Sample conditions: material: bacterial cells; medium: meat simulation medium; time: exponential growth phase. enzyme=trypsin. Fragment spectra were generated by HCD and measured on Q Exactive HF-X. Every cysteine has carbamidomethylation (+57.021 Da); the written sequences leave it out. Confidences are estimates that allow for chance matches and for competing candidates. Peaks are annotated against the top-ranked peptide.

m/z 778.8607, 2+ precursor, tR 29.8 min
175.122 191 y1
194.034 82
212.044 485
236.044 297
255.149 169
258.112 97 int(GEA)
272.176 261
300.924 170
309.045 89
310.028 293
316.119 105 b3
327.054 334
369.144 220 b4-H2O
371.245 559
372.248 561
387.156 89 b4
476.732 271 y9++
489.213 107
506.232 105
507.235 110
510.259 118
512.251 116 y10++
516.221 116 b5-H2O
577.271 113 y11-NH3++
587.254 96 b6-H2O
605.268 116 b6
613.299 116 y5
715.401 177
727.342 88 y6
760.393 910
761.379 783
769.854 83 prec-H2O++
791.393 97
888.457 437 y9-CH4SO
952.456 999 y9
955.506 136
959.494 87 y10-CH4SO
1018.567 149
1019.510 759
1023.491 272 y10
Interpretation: EGEAFAPGANPM(+15.99)HGR [0.99]
Modifications: oxidation on M12
Backbone bonds with an ion: 7 of 14
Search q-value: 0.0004
Precursor neutral mass: 1555.707 Da